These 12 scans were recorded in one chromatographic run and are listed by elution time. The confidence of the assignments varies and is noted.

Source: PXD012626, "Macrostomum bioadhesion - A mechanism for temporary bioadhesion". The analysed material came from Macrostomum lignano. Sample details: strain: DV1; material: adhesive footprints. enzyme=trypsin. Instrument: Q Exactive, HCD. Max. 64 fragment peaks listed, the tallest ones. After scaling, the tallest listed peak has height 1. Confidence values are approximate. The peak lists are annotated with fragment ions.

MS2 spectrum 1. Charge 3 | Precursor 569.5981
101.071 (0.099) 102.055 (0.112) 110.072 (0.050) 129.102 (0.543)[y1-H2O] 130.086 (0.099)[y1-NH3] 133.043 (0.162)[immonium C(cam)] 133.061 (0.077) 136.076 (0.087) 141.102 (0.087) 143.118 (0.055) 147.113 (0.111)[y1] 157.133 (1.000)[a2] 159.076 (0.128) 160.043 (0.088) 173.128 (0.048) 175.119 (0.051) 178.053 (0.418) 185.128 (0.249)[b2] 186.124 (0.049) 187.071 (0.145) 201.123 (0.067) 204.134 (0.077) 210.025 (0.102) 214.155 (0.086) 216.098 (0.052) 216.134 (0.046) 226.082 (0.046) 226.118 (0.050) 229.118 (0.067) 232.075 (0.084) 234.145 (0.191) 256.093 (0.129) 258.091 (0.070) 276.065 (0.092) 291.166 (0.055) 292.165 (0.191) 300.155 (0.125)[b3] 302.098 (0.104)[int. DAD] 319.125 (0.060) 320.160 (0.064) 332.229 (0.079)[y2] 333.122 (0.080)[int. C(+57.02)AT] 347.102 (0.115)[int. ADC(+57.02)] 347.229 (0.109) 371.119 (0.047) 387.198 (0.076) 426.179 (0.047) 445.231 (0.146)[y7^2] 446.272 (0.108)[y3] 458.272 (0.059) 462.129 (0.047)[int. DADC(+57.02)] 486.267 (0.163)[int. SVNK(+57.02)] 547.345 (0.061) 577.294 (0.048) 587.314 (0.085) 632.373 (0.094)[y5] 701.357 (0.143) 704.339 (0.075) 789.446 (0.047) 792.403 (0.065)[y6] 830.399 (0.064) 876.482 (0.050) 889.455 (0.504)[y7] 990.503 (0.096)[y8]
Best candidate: ALDADC(+57.02)ATPC(+57.02)SVNK(+57.02)K
P(correct): 75%
Measured neutral mass: 1705.772 Da

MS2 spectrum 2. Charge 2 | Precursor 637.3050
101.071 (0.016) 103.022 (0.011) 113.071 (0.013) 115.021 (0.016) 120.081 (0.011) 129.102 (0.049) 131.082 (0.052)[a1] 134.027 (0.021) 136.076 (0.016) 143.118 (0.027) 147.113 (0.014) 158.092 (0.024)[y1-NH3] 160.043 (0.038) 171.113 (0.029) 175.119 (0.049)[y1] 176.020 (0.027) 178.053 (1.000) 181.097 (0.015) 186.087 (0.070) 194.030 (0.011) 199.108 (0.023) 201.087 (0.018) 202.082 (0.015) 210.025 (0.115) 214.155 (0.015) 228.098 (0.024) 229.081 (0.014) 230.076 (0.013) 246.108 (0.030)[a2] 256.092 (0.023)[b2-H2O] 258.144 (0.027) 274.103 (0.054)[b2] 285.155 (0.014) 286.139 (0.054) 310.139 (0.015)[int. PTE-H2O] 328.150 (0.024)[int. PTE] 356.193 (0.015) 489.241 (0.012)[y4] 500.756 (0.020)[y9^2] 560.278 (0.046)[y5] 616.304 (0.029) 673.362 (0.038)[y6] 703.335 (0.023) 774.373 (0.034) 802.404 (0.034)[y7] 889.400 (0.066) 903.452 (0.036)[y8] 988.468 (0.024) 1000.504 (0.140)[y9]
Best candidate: (+57.02)-TDPTEIANAER
P(correct): 65%
Competing matches: TD(+57.02)PTEIANAER, probability 10%
These differ only in where the modification sits.
Measured neutral mass: 1272.595 Da

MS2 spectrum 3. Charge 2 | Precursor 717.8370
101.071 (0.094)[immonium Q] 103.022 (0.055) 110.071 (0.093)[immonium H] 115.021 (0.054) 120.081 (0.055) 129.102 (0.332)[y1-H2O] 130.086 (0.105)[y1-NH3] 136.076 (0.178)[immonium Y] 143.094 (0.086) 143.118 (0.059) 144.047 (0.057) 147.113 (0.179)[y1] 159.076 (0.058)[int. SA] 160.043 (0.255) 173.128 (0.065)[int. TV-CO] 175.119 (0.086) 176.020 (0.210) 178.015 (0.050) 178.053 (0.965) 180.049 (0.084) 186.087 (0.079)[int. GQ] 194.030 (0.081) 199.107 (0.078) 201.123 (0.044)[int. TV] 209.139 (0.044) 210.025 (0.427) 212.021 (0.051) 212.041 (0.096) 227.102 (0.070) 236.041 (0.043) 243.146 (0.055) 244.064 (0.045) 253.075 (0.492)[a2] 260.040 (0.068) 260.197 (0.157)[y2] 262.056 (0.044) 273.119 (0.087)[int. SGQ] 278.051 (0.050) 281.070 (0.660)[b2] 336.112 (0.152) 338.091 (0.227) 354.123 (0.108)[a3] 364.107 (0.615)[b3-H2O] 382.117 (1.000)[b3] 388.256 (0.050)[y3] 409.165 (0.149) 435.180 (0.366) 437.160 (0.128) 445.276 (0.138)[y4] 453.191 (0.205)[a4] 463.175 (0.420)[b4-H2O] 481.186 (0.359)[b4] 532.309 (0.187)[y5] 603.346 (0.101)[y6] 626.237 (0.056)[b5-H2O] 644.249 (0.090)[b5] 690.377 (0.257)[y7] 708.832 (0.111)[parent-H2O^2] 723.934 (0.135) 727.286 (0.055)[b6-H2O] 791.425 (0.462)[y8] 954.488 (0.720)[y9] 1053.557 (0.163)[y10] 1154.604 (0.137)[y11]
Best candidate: C(+39.99)HTVYTSASGQLK
P(correct): 75%
Measured neutral mass: 1433.659 Da

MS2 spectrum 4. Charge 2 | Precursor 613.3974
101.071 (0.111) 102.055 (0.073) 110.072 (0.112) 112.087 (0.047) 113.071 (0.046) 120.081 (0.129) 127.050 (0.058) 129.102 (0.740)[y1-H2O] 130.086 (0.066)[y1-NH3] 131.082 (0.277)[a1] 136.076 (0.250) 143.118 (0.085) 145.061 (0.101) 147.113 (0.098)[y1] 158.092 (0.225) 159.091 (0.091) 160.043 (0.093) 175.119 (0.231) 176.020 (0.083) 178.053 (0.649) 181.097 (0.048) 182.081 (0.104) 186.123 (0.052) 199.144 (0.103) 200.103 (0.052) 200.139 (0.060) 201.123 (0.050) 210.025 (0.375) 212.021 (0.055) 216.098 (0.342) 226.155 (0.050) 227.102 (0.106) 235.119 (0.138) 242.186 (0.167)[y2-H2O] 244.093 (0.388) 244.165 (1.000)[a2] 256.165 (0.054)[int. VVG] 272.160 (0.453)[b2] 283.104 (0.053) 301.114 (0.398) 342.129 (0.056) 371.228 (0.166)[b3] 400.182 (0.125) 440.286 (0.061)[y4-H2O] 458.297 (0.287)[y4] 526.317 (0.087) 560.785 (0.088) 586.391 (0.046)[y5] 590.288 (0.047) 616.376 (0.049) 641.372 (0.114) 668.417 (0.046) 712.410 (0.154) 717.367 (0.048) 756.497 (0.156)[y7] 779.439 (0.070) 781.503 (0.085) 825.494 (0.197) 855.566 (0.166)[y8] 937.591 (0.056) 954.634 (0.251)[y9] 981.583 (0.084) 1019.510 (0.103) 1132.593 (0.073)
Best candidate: (+57.02)-TIVVGLKPTIK
P(correct): 45%
Measured neutral mass: 1224.780 Da

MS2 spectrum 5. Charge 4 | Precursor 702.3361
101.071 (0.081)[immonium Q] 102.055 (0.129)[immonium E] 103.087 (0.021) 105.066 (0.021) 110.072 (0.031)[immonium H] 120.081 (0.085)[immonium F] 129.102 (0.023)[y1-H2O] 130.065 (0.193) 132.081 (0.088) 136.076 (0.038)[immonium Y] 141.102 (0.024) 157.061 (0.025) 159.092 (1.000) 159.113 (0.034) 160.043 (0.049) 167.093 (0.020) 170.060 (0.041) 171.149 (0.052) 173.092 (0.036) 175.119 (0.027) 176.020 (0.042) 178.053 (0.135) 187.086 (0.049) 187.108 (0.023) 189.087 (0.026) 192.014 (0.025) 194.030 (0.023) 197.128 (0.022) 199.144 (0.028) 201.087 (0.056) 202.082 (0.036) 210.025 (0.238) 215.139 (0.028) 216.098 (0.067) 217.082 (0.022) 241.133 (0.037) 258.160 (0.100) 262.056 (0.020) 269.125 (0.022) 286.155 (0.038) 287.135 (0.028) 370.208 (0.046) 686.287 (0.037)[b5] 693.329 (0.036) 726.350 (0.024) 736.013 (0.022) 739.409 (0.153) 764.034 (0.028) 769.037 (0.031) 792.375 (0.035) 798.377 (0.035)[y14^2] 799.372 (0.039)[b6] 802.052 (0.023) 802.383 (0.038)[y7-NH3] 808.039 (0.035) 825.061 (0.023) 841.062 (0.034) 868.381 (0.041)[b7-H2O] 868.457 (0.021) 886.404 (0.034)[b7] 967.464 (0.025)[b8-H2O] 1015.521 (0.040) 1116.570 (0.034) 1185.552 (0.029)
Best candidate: AYH(+57.02)EQLSVPEITNATFEPSNQM(+15.99)VK
P(correct): 15%
Competing matches: (+57.02)-AYHEQLSVPEITNATFEPSNQM(+15.99)VK, probability 15%
These differ only in where the modification sits.
Measured neutral mass: 2805.315 Da

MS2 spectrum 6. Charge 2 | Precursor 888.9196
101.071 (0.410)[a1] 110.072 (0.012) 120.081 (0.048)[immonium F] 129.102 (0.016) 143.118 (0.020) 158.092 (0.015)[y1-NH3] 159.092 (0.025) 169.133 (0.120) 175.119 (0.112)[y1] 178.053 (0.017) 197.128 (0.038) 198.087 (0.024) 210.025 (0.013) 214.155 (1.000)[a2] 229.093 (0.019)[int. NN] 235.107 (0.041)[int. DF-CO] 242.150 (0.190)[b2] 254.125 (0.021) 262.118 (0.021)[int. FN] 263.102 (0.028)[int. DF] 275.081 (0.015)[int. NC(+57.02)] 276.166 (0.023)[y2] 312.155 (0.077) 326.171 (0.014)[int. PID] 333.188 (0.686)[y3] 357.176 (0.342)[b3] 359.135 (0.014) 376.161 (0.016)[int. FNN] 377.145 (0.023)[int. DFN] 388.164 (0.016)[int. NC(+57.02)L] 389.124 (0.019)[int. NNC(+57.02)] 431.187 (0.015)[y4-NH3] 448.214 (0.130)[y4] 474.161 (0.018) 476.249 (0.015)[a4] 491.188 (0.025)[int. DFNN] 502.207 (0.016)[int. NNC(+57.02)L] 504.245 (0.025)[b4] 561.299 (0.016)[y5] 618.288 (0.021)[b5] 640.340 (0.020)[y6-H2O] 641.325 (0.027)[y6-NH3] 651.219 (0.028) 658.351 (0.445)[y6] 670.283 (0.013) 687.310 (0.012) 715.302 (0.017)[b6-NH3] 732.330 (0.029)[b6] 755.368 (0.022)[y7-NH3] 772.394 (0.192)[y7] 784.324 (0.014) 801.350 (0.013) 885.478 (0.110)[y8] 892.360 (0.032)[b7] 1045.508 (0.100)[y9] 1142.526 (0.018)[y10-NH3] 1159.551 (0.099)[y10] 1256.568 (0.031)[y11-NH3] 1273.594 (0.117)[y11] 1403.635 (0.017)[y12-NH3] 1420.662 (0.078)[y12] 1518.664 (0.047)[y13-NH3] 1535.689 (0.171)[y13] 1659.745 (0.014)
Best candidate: (+57.02)-AIDFNNC(+57.02)LNPIDGTR
P(correct): 70%
Measured neutral mass: 1775.825 Da

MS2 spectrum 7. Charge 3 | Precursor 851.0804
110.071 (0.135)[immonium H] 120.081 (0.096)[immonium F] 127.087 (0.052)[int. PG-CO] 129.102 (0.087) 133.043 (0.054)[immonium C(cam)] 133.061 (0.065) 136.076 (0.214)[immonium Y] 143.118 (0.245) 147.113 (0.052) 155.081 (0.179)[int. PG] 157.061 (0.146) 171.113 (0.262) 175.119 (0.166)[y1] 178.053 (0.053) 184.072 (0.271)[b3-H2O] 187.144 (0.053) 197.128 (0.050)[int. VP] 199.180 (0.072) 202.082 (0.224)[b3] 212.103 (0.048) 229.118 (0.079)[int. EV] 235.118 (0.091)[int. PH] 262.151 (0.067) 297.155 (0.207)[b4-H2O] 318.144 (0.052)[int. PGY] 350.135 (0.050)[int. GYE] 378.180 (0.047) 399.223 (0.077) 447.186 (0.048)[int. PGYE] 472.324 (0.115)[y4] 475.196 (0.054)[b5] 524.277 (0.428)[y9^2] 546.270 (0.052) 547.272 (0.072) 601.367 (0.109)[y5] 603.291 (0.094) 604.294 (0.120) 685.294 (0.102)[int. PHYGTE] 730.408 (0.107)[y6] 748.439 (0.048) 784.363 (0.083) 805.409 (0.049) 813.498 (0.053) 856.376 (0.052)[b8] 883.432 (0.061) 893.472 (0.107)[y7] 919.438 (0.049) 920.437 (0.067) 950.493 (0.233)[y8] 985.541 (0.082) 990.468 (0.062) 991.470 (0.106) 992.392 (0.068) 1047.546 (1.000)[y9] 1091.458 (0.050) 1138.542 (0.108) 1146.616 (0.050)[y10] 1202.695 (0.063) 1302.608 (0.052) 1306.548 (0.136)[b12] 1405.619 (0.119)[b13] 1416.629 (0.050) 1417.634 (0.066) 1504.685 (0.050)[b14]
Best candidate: GGSIC(+57.02)FPHYGTEVVPGYEEALIR
P(correct): 99%
Precursor error: -0.8 ppm
Bonds covered: 12 of 22
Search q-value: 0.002
Measured neutral mass: 2550.219 Da

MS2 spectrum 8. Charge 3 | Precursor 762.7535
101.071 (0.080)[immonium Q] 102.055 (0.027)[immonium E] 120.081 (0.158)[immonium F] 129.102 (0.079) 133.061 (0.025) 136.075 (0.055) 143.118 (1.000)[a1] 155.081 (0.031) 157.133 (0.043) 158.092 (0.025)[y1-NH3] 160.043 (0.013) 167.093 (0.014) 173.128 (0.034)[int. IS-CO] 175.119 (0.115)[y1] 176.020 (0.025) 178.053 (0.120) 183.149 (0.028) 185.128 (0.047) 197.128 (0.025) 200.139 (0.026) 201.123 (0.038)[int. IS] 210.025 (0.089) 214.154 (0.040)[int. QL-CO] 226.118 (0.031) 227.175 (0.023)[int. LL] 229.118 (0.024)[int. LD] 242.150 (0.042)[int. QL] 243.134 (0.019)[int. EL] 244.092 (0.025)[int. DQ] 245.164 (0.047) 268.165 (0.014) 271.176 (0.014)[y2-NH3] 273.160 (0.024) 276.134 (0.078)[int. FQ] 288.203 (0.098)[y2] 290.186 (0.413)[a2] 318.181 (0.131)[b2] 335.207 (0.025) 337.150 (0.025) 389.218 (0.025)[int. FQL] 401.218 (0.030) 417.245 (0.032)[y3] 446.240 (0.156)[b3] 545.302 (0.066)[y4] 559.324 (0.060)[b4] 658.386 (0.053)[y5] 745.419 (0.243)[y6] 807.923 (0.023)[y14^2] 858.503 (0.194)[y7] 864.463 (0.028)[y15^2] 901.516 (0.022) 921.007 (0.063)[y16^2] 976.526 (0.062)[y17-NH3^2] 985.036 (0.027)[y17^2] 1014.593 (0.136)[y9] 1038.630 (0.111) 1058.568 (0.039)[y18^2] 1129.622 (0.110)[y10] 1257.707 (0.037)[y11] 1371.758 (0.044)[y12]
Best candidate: (+57.02)-IFQLLDQNKDGVISLQELR
P(correct): 85%
Precursor error: +0.3 ppm
Bonds covered: 16 of 18
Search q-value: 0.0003
From protein: EF-hand domain-containing protein (BOX15_Mlig030782g1, A0A267H1V9)
Measured neutral mass: 2285.239 Da

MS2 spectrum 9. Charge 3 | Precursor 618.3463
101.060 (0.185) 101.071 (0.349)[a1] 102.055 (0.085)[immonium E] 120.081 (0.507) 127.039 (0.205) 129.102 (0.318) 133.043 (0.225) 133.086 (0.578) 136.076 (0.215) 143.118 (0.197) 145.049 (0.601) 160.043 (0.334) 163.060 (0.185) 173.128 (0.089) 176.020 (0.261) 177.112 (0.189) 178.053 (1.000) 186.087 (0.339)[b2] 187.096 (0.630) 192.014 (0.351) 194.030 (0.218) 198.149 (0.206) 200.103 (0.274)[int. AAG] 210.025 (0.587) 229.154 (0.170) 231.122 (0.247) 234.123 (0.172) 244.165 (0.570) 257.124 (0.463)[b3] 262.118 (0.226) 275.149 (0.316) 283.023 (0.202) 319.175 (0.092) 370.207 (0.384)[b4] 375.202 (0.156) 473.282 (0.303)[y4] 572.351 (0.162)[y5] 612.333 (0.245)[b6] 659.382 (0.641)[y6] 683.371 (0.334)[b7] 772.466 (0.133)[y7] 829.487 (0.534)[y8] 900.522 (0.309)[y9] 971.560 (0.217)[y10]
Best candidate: (+57.02)-AGAILEAAQAAGLSVANLR
P(correct): 75%
Measured neutral mass: 1852.017 Da

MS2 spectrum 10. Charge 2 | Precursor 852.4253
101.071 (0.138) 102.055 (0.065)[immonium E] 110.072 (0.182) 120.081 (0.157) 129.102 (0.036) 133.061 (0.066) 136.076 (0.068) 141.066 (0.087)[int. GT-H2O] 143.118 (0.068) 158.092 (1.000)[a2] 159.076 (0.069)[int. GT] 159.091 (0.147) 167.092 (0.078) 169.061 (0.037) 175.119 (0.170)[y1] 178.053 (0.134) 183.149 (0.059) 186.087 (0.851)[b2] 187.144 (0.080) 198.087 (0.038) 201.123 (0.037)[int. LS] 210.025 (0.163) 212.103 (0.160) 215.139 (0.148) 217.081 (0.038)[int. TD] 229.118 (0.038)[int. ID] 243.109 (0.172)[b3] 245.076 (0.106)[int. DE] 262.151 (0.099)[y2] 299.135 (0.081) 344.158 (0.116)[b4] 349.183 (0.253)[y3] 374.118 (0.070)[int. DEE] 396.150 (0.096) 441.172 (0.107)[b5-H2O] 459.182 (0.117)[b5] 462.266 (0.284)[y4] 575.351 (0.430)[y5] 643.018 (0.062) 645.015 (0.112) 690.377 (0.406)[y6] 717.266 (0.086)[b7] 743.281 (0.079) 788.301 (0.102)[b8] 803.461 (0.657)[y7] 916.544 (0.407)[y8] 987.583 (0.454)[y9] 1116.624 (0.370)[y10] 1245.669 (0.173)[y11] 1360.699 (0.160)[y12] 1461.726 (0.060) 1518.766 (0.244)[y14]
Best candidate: (+57.02)-GAGTDEEAIIDILSSR
P(correct): 70%
Measured neutral mass: 1702.836 Da

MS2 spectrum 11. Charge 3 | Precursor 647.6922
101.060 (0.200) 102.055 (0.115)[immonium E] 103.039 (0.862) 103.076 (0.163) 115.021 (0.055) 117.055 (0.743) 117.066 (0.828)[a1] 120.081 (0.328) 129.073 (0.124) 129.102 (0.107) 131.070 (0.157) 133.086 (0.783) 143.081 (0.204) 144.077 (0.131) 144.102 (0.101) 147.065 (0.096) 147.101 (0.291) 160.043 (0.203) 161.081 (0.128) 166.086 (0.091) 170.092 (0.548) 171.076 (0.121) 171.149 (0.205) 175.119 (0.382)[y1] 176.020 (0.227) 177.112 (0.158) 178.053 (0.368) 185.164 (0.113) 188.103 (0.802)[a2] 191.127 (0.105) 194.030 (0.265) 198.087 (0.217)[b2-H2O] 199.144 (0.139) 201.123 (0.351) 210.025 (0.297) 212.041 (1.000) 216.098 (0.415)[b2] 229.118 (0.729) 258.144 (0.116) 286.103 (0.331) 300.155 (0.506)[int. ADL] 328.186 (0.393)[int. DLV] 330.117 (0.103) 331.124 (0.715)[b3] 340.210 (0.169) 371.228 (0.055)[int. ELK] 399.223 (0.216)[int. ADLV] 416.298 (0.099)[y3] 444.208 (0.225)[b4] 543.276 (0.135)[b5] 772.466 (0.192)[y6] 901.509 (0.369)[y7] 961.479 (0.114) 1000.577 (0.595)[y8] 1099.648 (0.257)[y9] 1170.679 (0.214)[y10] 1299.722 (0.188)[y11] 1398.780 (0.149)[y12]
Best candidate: (+57.02)-SADLVVEAVVENLELKR
P(correct): 75%
Measured neutral mass: 1940.055 Da

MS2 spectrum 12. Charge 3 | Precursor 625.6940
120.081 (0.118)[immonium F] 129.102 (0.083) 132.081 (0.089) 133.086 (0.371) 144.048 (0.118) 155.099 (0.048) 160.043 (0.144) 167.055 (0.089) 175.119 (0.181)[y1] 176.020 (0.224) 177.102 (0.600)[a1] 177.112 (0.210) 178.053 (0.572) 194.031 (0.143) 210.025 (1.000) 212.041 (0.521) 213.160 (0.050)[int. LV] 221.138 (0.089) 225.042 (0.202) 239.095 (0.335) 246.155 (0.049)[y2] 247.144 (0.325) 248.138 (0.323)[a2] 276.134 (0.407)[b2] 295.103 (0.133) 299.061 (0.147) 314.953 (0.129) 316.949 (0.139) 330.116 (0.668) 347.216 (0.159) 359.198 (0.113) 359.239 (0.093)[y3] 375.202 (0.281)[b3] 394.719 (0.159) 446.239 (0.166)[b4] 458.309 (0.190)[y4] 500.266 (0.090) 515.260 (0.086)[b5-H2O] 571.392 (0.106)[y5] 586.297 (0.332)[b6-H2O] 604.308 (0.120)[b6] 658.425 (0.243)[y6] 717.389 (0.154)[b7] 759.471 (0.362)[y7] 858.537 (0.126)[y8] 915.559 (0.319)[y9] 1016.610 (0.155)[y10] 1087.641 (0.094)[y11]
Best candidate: (+57.02)-FAVASAIAATGVTSLVLAR
P(correct): 70%
Measured neutral mass: 1874.060 Da